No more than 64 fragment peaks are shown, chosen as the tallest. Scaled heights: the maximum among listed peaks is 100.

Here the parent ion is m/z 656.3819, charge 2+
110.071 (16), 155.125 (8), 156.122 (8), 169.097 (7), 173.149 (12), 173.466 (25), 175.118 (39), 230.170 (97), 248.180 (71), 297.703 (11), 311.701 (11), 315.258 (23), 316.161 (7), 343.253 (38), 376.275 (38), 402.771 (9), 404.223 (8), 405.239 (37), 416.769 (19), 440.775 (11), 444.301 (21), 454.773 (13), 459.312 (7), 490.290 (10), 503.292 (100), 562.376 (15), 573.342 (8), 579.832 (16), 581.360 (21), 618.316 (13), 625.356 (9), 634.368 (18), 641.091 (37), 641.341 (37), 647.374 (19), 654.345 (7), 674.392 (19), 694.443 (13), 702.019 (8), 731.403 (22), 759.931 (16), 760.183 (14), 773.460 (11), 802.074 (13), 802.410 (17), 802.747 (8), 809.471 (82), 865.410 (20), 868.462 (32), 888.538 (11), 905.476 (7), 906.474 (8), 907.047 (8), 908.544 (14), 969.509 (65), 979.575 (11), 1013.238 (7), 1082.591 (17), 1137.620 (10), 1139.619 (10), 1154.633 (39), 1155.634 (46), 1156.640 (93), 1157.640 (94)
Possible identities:
1) (tmt)-LTHLDVAGTR: very strong, 99%
Modified residues: a TMT 6/10/11-plex tag on the N-terminus
Molecular formula: C54[13C]4H99N16[15N]O17
Theoretical neutral mass: 1310.7509 Da
Share of listed intensity explained: 45%
Bonds covered: 8 of 9
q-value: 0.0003
Stretches of unproven order: G8-T9
Peak assignments:
110.071,H immonium
175.118,y1
230.170,cleaved tag
315.258,a1
316.161,y3-NH3
343.253,b1
404.223,y4
405.239,b5^2+
444.301,b2
454.773,b6^2+
490.290,b7^2+
503.292,y5
581.360,b3
618.316,y6
647.374,p-H2O^2+
694.443,b4
731.403,y7
809.471,b5
868.462,y8
908.544,b6
969.509,y9
979.575,b7

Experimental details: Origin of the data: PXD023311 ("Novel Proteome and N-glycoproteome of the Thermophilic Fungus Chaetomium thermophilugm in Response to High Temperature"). Species sampled: Thermochaetoides thermophila. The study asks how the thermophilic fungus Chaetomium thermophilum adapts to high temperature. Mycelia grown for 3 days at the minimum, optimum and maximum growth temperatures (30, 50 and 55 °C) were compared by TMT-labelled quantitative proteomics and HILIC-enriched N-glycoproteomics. Experimental condition: strain: CGMCC 3.17990; material: mycelium; medium: CCM medium; time: 3 days growth; temperature: 30, 50 and 55 °C mixed in one TMT set; fraction: 12. Protease used: trypsin. Acquisition: HCD on Q Exactive Plus.